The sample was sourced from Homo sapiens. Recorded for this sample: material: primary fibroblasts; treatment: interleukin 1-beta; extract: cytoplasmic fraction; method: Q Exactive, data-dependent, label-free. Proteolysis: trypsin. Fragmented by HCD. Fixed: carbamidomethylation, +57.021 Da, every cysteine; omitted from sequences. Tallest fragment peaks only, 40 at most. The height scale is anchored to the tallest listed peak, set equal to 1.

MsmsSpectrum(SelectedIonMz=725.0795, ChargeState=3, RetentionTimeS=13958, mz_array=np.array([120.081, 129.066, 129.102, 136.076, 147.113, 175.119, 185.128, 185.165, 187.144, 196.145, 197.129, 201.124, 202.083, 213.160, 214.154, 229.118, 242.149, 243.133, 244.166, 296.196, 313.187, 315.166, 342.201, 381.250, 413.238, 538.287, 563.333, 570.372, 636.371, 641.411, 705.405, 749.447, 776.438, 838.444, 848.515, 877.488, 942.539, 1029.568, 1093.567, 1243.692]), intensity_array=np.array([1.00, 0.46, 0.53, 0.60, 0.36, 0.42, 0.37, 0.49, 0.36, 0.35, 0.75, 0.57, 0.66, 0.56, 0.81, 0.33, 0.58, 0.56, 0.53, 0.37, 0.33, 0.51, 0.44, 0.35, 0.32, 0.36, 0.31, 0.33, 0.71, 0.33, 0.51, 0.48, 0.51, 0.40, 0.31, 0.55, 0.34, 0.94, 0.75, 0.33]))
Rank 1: QLALEVIVTLSETAAAM[+15.9949]LRK
Certainty: 0.90
Monoisotopic mass: 2172.2188 Da | Error: -1.0 ppm | Explained intensity: 54% | Bonds covered: 8 of 19 | Species: Homo sapiens
Assigned peaks:
129.102  y1-H2O
147.113  y1
214.154  a2
242.149  b2
313.187  b3
315.166  int(TAAA)
342.201  int(LEV)
413.238  int(ALEV)
538.287  b5-NH3
563.333  y4
570.372  y5-CH4SO
636.371  b6-H2O
641.411  y6-CH4SO
705.405  y6
749.447  b7-H2O
776.438  y7
848.515  b8-H2O
877.488  y8
942.539  y9-CH4SO
1029.568  y10-CH4SO
1093.567  y10
1243.692  y12-CH4SO